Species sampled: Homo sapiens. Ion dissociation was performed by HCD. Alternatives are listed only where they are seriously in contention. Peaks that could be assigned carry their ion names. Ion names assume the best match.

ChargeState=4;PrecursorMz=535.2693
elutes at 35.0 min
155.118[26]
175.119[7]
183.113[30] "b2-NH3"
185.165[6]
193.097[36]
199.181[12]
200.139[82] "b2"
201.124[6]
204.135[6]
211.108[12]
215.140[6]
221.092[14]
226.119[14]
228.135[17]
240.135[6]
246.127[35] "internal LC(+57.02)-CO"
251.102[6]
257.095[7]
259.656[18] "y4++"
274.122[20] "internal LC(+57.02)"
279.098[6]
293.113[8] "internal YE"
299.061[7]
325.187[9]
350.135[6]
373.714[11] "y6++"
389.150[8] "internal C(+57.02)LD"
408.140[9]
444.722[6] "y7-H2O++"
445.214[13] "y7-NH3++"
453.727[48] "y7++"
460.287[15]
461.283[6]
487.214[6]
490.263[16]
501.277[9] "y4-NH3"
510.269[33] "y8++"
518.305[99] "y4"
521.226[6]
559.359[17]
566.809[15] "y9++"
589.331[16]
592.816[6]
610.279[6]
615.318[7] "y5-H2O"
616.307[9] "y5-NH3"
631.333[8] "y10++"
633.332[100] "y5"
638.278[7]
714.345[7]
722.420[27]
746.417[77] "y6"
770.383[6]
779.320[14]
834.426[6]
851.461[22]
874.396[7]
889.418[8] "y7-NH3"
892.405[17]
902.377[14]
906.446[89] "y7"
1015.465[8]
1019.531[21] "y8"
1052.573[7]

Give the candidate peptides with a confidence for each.
#1 KADRDQYELLC(+57.02)LDNTRK: 0.99

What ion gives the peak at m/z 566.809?
The peak at m/z 566.809 belongs to y9++, i.e. the last 9 residues (LLCLDNTRK), charge 2+.

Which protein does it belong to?
Serotransferrin (TF, P02787), residues 236 to 252.